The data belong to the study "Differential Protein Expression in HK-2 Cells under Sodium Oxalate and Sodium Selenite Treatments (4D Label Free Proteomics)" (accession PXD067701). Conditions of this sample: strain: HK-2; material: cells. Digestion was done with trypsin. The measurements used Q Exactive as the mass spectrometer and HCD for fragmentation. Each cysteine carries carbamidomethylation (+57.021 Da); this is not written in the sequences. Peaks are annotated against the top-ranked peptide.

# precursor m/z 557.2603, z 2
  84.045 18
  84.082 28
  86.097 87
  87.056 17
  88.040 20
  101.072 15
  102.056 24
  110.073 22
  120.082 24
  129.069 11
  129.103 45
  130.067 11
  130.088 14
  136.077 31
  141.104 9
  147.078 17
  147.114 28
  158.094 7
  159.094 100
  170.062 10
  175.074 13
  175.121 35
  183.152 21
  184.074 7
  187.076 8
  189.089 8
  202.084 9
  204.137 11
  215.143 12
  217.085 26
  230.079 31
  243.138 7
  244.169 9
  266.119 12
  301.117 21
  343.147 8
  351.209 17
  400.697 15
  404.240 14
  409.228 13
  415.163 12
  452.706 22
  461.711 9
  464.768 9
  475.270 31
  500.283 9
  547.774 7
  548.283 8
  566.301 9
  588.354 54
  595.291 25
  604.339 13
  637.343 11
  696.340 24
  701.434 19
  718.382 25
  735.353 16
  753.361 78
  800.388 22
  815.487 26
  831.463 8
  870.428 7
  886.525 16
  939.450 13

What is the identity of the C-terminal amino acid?
R, that is, arginine.

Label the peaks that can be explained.
175.121: y1 +R, 409.228: y3 +SF, 595.291: y5 +GE, 696.340: y6 +T, 753.361: y7 +G, 939.450: y8 +W, 175.074: b2 +SS, 158.094: y1-NH3, 735.353: y7-H2O, 461.711: y8-NH3^2+, 343.147: b3-H2O, 147.078: a2, 84.045: E-H2O immonium, 102.056: E immonium, 120.082: F immonium, 159.094: W immonium

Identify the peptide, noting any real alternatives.
SSWGTGESFR
Probability: 0.99

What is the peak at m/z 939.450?
m/z 939.450, ion y8, the last 8 residues (WGTGESFR), charge 1+.

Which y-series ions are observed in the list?
y1, y3, y5, y6, y7 and y8.

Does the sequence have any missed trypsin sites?
The peptide contains none.

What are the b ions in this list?
b2.